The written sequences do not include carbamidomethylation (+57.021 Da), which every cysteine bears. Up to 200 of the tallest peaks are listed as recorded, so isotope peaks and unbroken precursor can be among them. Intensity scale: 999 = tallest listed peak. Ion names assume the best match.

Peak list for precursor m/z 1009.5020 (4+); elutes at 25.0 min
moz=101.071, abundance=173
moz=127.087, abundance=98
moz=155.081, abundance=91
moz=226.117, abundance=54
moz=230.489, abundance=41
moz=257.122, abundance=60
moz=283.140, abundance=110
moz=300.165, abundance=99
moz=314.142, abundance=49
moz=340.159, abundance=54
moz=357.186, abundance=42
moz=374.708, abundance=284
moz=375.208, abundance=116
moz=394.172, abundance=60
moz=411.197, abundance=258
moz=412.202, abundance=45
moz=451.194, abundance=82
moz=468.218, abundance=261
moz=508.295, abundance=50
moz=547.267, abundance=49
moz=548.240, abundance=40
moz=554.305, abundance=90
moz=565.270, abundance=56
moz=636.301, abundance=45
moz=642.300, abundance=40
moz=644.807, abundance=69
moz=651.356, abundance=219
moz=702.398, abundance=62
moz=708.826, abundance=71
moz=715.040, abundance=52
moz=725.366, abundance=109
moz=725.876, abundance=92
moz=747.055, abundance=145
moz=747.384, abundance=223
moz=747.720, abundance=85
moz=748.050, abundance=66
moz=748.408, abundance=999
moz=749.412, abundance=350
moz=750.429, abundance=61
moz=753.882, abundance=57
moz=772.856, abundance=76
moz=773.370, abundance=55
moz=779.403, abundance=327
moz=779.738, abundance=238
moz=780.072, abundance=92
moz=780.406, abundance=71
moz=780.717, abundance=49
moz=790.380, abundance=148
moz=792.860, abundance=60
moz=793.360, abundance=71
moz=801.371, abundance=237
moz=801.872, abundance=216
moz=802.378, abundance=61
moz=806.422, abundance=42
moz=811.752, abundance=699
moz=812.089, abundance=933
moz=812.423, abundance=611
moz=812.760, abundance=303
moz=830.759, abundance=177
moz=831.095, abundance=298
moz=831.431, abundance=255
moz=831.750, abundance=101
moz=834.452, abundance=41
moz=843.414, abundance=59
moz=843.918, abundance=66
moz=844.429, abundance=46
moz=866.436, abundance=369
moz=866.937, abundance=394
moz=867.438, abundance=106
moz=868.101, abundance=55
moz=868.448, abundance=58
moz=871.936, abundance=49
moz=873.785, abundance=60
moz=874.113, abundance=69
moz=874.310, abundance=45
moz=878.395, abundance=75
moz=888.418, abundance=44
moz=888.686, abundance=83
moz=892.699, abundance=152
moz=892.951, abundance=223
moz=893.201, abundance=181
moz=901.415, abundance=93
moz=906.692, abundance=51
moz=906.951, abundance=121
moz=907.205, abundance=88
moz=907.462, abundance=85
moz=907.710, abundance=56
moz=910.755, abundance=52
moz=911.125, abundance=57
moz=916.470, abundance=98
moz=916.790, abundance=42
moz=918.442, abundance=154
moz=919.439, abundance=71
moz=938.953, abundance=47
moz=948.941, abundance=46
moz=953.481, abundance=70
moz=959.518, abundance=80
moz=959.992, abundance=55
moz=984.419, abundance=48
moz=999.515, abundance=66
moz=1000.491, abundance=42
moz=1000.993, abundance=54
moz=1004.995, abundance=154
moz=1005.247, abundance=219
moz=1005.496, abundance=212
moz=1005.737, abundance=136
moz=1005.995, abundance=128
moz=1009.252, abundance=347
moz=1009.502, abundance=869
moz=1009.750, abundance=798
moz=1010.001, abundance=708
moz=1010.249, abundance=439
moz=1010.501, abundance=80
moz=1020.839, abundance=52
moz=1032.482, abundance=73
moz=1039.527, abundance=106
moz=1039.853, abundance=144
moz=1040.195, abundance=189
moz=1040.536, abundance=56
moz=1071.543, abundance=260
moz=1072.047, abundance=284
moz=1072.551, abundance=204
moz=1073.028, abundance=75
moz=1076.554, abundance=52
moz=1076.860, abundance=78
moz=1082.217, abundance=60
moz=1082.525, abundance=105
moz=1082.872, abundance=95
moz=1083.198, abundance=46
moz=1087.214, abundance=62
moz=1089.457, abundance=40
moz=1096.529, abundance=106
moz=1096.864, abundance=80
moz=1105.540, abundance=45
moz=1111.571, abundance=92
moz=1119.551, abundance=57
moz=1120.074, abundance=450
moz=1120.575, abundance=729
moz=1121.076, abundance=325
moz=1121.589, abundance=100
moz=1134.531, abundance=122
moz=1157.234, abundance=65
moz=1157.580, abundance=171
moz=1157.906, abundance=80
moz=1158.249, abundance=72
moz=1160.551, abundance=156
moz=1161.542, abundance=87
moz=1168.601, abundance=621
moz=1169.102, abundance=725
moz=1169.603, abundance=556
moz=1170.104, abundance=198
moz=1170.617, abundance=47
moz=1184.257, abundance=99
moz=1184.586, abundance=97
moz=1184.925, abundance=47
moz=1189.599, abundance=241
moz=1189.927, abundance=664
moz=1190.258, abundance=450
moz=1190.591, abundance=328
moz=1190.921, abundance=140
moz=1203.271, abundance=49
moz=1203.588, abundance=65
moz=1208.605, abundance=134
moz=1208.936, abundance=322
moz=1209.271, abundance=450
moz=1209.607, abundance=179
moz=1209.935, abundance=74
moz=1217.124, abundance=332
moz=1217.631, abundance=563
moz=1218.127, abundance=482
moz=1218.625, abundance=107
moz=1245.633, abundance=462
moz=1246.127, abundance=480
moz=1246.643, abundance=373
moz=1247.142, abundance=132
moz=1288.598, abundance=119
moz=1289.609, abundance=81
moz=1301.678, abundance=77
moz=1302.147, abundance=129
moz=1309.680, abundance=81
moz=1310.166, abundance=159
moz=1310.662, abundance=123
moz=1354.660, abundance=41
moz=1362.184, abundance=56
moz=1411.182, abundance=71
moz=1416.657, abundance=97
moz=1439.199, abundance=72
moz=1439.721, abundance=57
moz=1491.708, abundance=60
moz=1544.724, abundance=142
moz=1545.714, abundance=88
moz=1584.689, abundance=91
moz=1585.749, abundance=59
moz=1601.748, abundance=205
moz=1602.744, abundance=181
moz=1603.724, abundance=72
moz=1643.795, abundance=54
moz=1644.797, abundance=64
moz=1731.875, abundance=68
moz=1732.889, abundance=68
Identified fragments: 554.305 y5+, 651.356 y6+, 748.408 y7+, 374.708 y7++, 999.515 y10+, 725.366 y14++, 753.882 y15++, 1731.875 y17+, 866.436 y17++, 1071.543 y21++, 1120.074 y22++, 747.055 y22+++, 1168.601 y23++, 779.403 y23+++, 1217.124 y24++, 811.752 y24+++, 1245.633 y25++, 830.759 y25+++, 1309.680 y26++, 1039.527 y31+++, 1082.217 y32+++, 1157.234 y34+++, 1189.599 y35+++, 1208.605 y36+++, 155.081 b2+, 283.140 b3+, 411.197 b4+, 468.218 b5+, 565.270 b6+, 790.380 b8+, 918.442 b9+, 1032.482 b11+, 1160.551 b12+, 1288.598 b13+, 1416.657 b14+, 1544.724 b15+, 1601.748 b16+, 1643.795 b33++, 1111.571 y22-NH3++, 394.172 b4-NH3+, 451.194 b5-NH3+, 547.267 b6-H2O+, 548.240 b6-NH3+, 773.370 b8-NH3+, 901.415 b9-NH3+, 1584.689 b16-NH3+, 127.087 a2+, 1004.995 parent-NH3++++, 1009.252 parent++++, 226.117 int. PQ, 257.122 int. QQ, 101.071 immonium Q, 375.208 y7++ isotope, 412.202 b4+ isotope, 747.384 y22+++ isotope, 747.720 y22+++ 2nd isotope, 748.050 y22+++ 3rd isotope, 749.412 y7+ isotope, 779.738 y23+++ isotope, 780.072 y23+++ 2nd isotope, 780.406 y23+++ 3rd isotope, 812.089 y24+++ isotope, 812.423 y24+++ 2nd isotope, 812.760 y24+++ 3rd isotope, 831.095 y25+++ isotope, 831.431 y25+++ 2nd isotope, 866.937 y17++ isotope, 867.438 y17++ 2nd isotope, 919.439 b9+ isotope, 1005.247 parent-NH3++++ isotope, 1005.496 parent-NH3++++ 2nd isotope, 1009.502 parent++++ isotope, 1009.750 parent++++ 2nd isotope, 1010.001 parent++++ 3rd isotope, 1039.853 y31+++ isotope, 1040.195 y31+++ 2nd isotope, 1040.536 y31+++ 3rd isotope, 1072.047 y21++ isotope, 1072.551 y21++ 2nd isotope, 1120.575 y22++ isotope, 1121.076 y22++ 2nd isotope, 1169.102 y23++ isotope, 1169.603 y23++ 2nd isotope, 1170.104 y23++ 3rd isotope, 1189.927 y35+++ isotope, 1190.258 y35+++ 2nd isotope, 1190.591 y35+++ 3rd isotope, 1208.936 y36+++ isotope, 1209.271 y36+++ 2nd isotope, 1209.607 y36+++ 3rd isotope, 1217.631 y24++ isotope, 1218.127 y24++ 2nd isotope, 1218.625 y24++ 3rd isotope, 1246.127 y25++ isotope, 1289.609 b13+ isotope, 1602.744 b16+ isotope, 1732.889 y17+ isotope
Leading candidate: GPQQGPPQQGGQQQQGPPPPQGKPQGPPQQGGHPPPPQGR via the M+1 peak
Match probability: 90%
Modified residues: none | Bond coverage: 23 of 39 | Protein match: Salivary acidic proline-rich phosphoprotein 1/2 (PRH1, P02810) | Protein positions: 68-107 | Neutral mass: 4033.979 Da (M+1 peak)

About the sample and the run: Sampled organism(s): Homo sapiens. Precursors were fragmented using HCD.